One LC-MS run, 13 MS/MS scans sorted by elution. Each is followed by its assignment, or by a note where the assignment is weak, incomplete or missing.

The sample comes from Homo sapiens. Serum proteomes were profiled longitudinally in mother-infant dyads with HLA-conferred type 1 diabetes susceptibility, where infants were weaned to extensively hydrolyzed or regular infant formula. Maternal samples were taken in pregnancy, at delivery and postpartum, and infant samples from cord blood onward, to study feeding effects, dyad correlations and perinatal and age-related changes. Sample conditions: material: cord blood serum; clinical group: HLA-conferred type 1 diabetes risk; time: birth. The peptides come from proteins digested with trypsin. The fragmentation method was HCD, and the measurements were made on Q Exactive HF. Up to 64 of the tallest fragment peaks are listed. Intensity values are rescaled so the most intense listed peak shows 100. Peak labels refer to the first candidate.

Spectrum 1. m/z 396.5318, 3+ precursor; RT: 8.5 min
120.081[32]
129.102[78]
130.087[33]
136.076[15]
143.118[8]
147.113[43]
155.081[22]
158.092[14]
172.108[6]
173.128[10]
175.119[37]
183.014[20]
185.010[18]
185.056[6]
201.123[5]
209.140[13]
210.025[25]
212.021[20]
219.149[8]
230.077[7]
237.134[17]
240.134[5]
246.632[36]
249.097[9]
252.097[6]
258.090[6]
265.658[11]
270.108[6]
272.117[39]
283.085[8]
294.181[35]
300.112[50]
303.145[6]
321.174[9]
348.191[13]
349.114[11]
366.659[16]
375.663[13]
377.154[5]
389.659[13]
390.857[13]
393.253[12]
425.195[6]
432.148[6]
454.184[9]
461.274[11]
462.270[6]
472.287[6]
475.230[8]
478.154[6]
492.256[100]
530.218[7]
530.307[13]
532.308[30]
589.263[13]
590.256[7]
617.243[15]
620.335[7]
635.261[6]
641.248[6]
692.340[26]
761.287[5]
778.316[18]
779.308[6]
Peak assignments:
147.113	y1
294.181	y2
393.253	y3
530.307	y4
265.658	y4^2
172.108	b1
530.218	b4
129.102	y1-H2O
130.087	y1-NH3
321.174	y5-NH3^2
270.108	b2-NH3
641.248	b5-NH3
778.316	b6-NH3
389.659	b6-NH3^2
390.857	prec-NH3^3
120.081	immonium F
Sequence: [Carbamyl]-KDNEQHVFK (80%); or K[Carbamyl]DNEQHVFK (5%)
The fragments leave the site open.
From protein: Complement factor B (CFB, P00751); Neutral mass: 1186.574 Da

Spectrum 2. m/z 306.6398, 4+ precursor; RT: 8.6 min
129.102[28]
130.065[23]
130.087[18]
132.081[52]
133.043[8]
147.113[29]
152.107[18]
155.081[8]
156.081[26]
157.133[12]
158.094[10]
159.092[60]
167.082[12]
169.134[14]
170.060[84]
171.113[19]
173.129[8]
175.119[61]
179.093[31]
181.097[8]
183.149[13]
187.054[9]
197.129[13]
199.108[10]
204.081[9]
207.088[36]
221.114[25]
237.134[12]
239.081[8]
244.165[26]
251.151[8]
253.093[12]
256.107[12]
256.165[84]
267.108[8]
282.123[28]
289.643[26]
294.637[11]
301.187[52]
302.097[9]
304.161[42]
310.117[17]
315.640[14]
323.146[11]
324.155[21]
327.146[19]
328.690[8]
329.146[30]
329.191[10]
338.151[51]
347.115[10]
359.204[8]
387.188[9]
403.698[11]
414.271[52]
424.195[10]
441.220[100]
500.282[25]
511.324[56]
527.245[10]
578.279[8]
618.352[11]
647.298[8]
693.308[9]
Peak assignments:
175.119	y1
304.161	y2
441.220	y3
221.114	y3^2
578.279	y4
289.643	y4^2
693.308	y5
403.698	y6^2
347.115	b2
158.094	y1-NH3
424.195	y3-NH3
338.151	y5-H2O^2
133.043	immonium C(cam)
159.092	immonium W
Sequence: WC[Carbamidomethyl]ALS[Formyl]HHER (85%)
Theoretical neutral mass: 1222.5302 Da; Share of listed intensity explained: 29%; Cleavages seen: 7 of 8; From protein: Serotransferrin (TF, P02787); Neutral mass: 1222.530 Da; Order not shown by the fragments: W1-C2

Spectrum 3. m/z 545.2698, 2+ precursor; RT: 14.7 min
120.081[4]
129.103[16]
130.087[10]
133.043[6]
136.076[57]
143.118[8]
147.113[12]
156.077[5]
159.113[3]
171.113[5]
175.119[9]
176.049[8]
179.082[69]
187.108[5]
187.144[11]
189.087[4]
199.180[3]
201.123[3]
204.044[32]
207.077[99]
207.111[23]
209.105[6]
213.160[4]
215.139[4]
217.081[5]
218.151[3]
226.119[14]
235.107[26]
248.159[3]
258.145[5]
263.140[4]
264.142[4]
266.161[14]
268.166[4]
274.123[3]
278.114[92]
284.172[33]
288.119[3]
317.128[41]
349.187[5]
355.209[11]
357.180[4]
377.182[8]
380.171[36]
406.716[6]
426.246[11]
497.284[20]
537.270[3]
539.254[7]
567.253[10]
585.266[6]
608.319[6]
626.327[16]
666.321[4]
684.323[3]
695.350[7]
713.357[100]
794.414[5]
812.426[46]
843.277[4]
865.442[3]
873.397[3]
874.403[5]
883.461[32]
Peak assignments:
147.113	y1
284.172	y2
355.209	y3
426.246	y4
497.284	y5
626.327	y6
713.357	y7
357.180	y7^2
812.426	y8
406.716	y8^2
883.461	y9
207.077	b1
278.114	b2
377.182	b3
129.103	y1-H2O
130.087	y1-NH3
266.161	y2-H2O
608.319	y6-H2O
695.350	y7-H2O
794.414	y8-H2O
179.082	a1
349.187	a3
143.118	internal-AV-CO
159.113	internal-VS-CO
171.113	internal-AV
187.108	internal-VS
189.087	internal-SE-CO
209.105	internal-AH
217.081	internal-SE
258.145	internal-AVS
288.119	internal-SEA
136.076	immonium Y
Sequence: [Carbamyl]-YAVSEAAAHK (90%)
Theoretical neutral mass: 1088.5251 Da; Share of listed intensity explained: 71%; Cleavages seen: 9 of 9; From protein: Ficolin-3 (FCN3, O75636); Neutral mass: 1088.525 Da; Order not shown by the fragments: none

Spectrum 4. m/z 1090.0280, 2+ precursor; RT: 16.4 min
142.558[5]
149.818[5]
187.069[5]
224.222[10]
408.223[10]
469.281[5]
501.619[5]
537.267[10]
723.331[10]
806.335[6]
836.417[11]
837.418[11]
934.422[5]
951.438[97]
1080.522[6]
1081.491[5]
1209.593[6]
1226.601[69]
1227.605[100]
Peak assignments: none
Sequence: not identified
Neutral mass: 2178.041 Da

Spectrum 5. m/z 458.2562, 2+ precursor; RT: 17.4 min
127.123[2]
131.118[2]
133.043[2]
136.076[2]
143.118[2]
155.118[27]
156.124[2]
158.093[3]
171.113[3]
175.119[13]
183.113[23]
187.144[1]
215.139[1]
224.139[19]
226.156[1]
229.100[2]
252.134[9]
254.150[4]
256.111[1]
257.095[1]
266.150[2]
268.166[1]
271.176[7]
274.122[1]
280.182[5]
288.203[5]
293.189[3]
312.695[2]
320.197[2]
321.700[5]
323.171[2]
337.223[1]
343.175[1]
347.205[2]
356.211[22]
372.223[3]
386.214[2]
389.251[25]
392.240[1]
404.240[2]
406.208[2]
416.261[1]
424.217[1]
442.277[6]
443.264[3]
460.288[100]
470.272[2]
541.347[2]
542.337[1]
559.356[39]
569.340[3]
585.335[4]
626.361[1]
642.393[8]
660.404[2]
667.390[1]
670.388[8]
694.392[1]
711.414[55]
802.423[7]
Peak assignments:
175.119	y1
288.203	y2
389.251	y3
460.288	y4
559.356	y5
280.182	y5^2
642.393	y6
321.700	y6^2
802.423	y7
274.122	b2
158.093	y1-NH3
271.176	y2-NH3
372.223	y3-NH3
442.277	y4-H2O
443.264	y4-NH3
541.347	y5-H2O
312.695	y6-H2O^2
256.111	b2-H2O
143.118	internal-VA-CO
155.118	internal-T[Dehydrated]V-CO
171.113	internal-VA
183.113	internal-T[Dehydrated]V
187.144	internal-TL-CO
215.139	internal-TL
254.150	internal-T[Dehydrated]VA
133.043	immonium C(cam)
Sequence: LC[Carbamidomethyl]T[Dehydrated]VATLR (90%)
Theoretical neutral mass: 914.5008 Da; Share of listed intensity explained: 64%; Cleavages seen: 7 of 7; From protein: Albumin (ALB, P02768); Neutral mass: 914.498 Da; Order not shown by the fragments: none

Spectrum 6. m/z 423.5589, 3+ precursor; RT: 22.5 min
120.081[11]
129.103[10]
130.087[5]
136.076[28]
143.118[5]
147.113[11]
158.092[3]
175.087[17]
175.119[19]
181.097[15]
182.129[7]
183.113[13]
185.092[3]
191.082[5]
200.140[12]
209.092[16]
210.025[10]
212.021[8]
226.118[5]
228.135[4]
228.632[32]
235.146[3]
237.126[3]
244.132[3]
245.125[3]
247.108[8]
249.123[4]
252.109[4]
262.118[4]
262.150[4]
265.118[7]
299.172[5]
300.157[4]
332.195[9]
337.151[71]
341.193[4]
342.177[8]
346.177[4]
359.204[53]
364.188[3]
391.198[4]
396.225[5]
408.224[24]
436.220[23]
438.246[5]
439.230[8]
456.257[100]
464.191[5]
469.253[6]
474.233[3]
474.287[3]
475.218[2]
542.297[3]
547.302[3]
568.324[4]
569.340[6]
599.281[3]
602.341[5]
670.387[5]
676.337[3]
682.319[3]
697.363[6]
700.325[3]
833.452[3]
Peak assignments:
175.119	y1
262.150	y2
359.204	y3
456.257	y4
228.632	y4^2
569.340	y5
670.387	y6
833.452	y7
209.092	b2
337.151	b3
436.220	b4
599.281	b5
700.325	b6
158.092	y1-NH3
245.125	y2-NH3
341.193	y3-H2O
342.177	y3-NH3
438.246	y4-H2O
439.230	y4-NH3
408.224	y7-H2O^2
191.082	b2-H2O
682.319	b6-H2O
181.097	a2
185.092	internal-PS
200.140	internal-QV-CO
226.118	internal-PQ
228.135	internal-QV
237.126	internal-YT-CO
247.108	internal-YT-H2O
265.118	internal-YT
346.177	internal-VYT-H2O
364.188	internal-VYT
391.198	internal-QVY
136.076	immonium Y
Sequence: [Glu->pyro-Glu]-EPQVYTLPPSR (75%)
Neutral mass: 1267.655 Da

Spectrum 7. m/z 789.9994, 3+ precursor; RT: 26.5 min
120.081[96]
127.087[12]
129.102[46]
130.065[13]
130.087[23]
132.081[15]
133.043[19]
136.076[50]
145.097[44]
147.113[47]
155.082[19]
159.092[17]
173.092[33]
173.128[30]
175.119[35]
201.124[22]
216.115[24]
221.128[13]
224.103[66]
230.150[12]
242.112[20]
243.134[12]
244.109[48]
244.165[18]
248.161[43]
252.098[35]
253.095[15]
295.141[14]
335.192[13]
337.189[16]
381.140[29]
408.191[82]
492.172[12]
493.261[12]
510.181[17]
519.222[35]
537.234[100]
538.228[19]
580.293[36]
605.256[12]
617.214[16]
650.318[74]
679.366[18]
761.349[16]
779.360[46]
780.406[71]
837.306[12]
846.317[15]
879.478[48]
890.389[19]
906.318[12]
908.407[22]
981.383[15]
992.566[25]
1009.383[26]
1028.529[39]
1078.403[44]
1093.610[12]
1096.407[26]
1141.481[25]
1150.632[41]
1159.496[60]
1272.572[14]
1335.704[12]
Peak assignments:
147.113	y1
248.161	y2
408.191	y3
537.234	y4
650.318	y5
779.360	y6
908.407	y7
1159.496	y10
1272.572	y11
173.092	b2
846.317	b8
1009.383	b9
1096.407	b10
605.256	b11^2
129.102	y1-H2O
130.087	y1-NH3
230.150	y2-H2O
519.222	y4-H2O
761.349	y6-H2O
890.389	y7-H2O
1141.481	y10-H2O
155.082	b2-H2O
1078.403	b10-H2O
145.097	a2
981.383	a9
173.128	internal-SL-CO
201.124	internal-SL
243.134	internal-EI
252.098	internal-D[Dehydrated]GP
253.095	internal-HD
381.140	internal-D[Dehydrated]GPE
120.081	immonium F
133.043	immonium C(cam)
136.076	immonium Y
Sequence: ATFGC[Carbamidomethyl]HDGYSLD[Dehydrated]GPEEIEC[Carbamidomethyl]TK (75%); or ATFGC[Carbamidomethyl]HDGYSLDGPE[Dehydrated]EIEC[Carbamidomethyl]TK (10%)
The fragments leave the site open.
From protein: Beta-2-glycoprotein 1 (APOH, P02749); Neutral mass: 2366.976 Da

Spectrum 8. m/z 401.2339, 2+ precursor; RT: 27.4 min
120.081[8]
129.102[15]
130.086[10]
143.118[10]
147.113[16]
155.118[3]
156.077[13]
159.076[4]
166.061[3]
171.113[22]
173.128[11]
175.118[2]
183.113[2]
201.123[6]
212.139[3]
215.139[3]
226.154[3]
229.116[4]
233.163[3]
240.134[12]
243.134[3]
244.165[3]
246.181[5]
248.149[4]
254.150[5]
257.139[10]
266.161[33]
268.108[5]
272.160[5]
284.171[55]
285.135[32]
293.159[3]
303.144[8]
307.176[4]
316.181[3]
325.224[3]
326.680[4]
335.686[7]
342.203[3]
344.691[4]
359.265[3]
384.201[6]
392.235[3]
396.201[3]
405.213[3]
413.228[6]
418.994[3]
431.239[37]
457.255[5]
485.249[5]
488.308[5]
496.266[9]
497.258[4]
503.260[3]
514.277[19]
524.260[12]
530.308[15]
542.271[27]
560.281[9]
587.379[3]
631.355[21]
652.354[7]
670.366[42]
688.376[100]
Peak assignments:
147.113	y1
284.171	y2
431.239	y3
530.308	y4
631.355	y5
316.181	y5^2
688.376	y6
344.691	y6^2
171.113	b2
272.160	b3
129.102	y1-H2O
130.086	y1-NH3
266.161	y2-H2O
413.228	y3-H2O
307.176	y5-H2O^2
670.366	y6-H2O
335.686	y6-H2O^2
254.150	b3-H2O
143.118	a2
244.165	a3
159.076	internal-GT
173.128	internal-TV-CO
183.113	internal-TV-H2O
201.123	internal-TV
257.139	internal-FH-CO
285.135	internal-FH
384.201	internal-VFH
405.213	internal-GTVF
485.249	internal-TVFH
120.081	immonium F
Sequence: IGTVFHK (99%)
Theoretical neutral mass: 800.4545 Da; Share of listed intensity explained: 71%; Cleavages seen: 6 of 6; Neutral mass: 800.453 Da; Order not shown by the fragments: none

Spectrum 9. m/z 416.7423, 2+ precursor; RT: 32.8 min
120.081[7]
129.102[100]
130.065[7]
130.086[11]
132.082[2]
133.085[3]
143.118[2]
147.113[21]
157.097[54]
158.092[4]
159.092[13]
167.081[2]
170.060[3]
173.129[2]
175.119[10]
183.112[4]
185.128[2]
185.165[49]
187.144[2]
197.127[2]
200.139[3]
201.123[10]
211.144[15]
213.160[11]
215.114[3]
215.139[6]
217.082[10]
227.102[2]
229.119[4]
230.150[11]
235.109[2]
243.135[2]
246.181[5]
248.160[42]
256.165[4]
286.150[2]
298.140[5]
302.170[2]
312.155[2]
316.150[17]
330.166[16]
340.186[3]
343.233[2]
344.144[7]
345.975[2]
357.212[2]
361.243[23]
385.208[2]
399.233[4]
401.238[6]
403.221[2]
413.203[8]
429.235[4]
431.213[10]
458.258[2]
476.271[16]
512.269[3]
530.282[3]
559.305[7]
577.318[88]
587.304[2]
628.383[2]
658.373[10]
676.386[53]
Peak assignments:
147.113	y1
248.160	y2
361.243	y3
476.271	y4
577.318	y5
676.386	y6
157.097	b1
256.165	b2
357.212	b3
130.086	y1-NH3
230.150	y2-H2O
343.233	y3-H2O
458.258	y4-H2O
559.305	y5-H2O
658.373	y6-H2O
129.102	a1
173.129	internal-VT-CO
183.112	internal-VT-H2O
187.144	internal-LT-CO
197.127	internal-LT-H2O
201.123	internal-VT
215.139	internal-LT
217.082	internal-TD
229.119	internal-DL
298.140	internal-VTD-H2O
312.155	internal-TDL-H2O
316.150	internal-VTD
330.166	internal-TDL
429.235	internal-VTDL
431.213	internal-TDLT
Sequence: [Carbamyl]-LVTDLTK (90%)
Theoretical neutral mass: 831.4702 Da; Share of listed intensity explained: 74%; Cleavages seen: 6 of 6; Neutral mass: 831.470 Da; Order not shown by the fragments: none

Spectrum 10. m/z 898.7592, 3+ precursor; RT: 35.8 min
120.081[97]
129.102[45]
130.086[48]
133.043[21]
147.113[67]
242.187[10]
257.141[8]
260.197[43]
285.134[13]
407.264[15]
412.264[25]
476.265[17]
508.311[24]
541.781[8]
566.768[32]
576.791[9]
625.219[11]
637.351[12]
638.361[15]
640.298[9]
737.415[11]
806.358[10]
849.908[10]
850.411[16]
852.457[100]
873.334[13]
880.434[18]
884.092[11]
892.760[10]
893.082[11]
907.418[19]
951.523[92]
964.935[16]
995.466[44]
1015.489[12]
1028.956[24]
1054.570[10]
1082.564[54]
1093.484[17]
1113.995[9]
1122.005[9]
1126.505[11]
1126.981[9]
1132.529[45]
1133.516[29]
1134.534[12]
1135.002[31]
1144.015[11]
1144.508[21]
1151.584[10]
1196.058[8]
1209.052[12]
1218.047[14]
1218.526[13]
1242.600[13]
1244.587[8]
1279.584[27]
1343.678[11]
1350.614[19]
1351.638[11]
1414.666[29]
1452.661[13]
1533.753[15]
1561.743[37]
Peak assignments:
147.113	y1
260.197	y2
407.264	y3
508.311	y4
637.351	y5
880.434	y7
995.466	y8
1132.529	y9
566.768	y9^2
1279.584	y10
640.298	y10^2
1350.614	y11
806.358	y13^2
850.411	b14^2
964.935	b16^2
1144.508	b19^2
1218.047	b20^2
129.102	y1-H2O
130.086	y1-NH3
242.187	y2-H2O
1209.052	b20-H2O^2
892.760	prec-H2O^3
893.082	prec-NH3^3
257.141	internal-FH-CO
285.134	internal-FH
120.081	immonium F
133.043	immonium C(cam)
Sequence: [Formyl]-LVRPEVDVM[Oxidation]C[Carbamidomethyl]TAFHDNEETFLK (40%); or LVRPEVDVM[Oxidation]C[Carbamidomethyl]T[Formyl]AFHDNEETFLK (5%)
The fragments leave the site open.
Neutral mass: 2693.256 Da

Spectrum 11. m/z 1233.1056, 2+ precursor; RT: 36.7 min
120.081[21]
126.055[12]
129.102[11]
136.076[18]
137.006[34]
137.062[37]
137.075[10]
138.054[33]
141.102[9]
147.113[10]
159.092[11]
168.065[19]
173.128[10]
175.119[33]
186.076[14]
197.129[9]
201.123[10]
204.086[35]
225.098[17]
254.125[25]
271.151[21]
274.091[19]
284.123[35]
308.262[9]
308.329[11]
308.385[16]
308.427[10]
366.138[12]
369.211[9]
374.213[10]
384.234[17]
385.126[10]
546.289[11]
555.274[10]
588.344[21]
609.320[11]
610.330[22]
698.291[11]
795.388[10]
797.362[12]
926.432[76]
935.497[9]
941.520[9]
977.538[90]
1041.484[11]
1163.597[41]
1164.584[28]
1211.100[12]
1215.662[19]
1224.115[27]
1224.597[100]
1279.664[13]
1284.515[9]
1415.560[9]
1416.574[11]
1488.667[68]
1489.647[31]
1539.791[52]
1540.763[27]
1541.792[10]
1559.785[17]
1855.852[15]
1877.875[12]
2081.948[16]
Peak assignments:
175.119	y1
374.213	y4
588.344	y6
977.538	y9
1041.484	y20^2
271.151	b2
384.234	b3
610.330	b5
926.432	b9
1488.667	b14
1877.875	b17
254.125	b2-NH3
1224.597	prec-NH3^2
120.081	immonium F
Sequence: NRIPESGGDNSVFDIFELTGAAR (90%)
Theoretical neutral mass: 2464.1983 Da; Share of listed intensity explained: 38%; Cleavages seen: 8 of 22; From protein: Thrombospondin-1 (THBS1, P07996); Neutral mass: 2464.197 Da; Order not shown by the fragments: N1-R2, P4-E5, S6-D9, N10-D14, I15-E17, L18-T19, G20-A22

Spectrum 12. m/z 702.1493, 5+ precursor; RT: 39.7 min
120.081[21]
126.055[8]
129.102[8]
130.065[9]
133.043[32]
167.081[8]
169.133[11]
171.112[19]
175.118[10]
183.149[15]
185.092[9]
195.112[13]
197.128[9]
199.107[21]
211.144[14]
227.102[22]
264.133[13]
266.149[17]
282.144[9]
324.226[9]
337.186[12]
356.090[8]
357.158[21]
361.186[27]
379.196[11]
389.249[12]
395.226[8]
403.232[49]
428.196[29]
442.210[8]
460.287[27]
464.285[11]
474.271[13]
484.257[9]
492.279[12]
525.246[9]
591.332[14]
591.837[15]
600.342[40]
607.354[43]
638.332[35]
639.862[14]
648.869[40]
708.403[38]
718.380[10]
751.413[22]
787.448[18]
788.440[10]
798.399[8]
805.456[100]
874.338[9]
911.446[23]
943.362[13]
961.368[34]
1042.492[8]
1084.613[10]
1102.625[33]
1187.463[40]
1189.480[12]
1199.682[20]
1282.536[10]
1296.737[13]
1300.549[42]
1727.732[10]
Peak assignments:
175.118	y1
389.249	y3
460.287	y4
607.354	y5
708.403	y6
805.456	y7
403.232	y7^2
1102.625	y10
1199.682	y11
600.342	y11^2
1296.737	y12
648.869	y12^2
874.338	b7
961.368	b8
1187.463	b10
1300.549	b11
1727.732	b15
787.448	y7-H2O
1084.613	y10-H2O
591.332	y11-H2O^2
639.862	y12-H2O^2
356.090	b3-H2O
943.362	b8-H2O
1282.536	b11-H2O
167.081	internal-SP-H2O
169.133	internal-PV-CO
171.112	internal-PT-CO
183.149	internal-LP-CO
185.092	internal-SP
195.112	internal-PP
197.128	internal-PV
199.107	internal-PT
211.144	internal-LP
227.102	internal-PE
264.133	internal-PPS-H2O
282.144	internal-PPS
324.226	internal-PII
357.158	internal-PVC[Carbamidomethyl]
379.196	internal-PPPS
395.226	internal-PPSI
428.196	internal-PVC[Carbamidomethyl]A
442.210	internal-C[Carbamidomethyl]API
484.257	internal-PIIC[Carbamidomethyl]
492.279	internal-PPPSI
525.246	internal-PVC[Carbamidomethyl]AP
638.332	internal-PVC[Carbamidomethyl]API
120.081	immonium F
133.043	immonium C(cam)
591.837	y11-H2O^2+i
Sequence: C[Pyro-carbamidomethyl]TEEGKWSPELPVC[Carbamidomethyl]APIIC[Carbamidomethyl]PPPSIPTFATLR (40%)
Neutral mass: 3505.710 Da

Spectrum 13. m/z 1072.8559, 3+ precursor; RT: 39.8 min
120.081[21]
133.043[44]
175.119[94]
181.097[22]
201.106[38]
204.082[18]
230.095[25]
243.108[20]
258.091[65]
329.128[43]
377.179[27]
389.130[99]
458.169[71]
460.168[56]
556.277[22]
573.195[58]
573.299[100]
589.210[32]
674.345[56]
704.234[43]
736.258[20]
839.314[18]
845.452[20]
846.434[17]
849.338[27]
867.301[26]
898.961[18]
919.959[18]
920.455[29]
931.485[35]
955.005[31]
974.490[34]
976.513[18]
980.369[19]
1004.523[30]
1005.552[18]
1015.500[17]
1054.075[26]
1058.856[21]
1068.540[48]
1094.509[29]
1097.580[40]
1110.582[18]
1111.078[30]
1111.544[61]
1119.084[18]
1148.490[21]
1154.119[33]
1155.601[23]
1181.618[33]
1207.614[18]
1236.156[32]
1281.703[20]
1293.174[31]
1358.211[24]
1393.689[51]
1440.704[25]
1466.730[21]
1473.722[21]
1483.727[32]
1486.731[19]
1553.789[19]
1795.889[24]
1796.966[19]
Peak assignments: none
Sequence: unknown
Neutral mass: 3215.546 Da